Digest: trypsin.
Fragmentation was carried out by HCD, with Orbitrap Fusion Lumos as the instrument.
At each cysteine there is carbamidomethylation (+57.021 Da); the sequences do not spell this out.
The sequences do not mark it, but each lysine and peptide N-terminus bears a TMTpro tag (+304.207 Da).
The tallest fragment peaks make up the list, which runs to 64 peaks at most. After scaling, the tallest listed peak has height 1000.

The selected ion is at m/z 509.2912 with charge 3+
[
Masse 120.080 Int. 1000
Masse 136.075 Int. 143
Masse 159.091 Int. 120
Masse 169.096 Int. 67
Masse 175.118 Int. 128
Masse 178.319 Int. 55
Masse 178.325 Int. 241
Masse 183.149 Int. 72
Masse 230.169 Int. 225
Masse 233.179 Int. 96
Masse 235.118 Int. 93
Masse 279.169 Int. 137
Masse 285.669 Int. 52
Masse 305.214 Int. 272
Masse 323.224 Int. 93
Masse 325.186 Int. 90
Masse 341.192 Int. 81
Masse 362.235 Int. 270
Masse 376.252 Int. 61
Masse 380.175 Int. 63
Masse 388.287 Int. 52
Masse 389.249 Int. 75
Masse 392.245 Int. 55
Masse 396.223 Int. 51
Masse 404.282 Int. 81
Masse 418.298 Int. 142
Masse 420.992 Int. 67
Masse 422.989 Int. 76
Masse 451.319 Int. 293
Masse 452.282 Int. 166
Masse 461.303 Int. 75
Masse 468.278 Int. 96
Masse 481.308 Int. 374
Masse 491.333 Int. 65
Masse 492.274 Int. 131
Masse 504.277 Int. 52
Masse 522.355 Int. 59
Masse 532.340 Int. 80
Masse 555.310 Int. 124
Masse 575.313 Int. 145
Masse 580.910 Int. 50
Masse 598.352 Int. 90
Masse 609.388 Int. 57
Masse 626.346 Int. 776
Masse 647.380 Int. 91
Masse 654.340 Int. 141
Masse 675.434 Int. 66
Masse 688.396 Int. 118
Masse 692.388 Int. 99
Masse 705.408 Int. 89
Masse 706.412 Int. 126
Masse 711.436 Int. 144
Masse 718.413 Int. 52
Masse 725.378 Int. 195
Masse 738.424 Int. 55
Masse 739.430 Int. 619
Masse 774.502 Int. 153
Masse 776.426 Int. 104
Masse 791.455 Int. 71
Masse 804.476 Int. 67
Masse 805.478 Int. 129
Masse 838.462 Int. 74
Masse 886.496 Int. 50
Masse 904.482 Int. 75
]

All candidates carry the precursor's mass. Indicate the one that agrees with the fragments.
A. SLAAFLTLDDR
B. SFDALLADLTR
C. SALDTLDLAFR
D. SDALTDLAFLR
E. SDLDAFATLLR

SFDALLADLTR, labeled B. Match counts for b and y ions: 2 for A, 9 for B, 2 for C, 2 for D and 2 for E.

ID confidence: fairly confident, 90%
Identified fragments: 120.080 immonium F | 175.118 y1+ | 305.214 tag ion | 389.249 y3+ | 392.245 b1+ | 504.277 y4+ | 575.313 y5+ | 626.346 a3+ | 654.340 b3+ | 688.396 y6+ | 725.378 b4+ | 838.462 b5+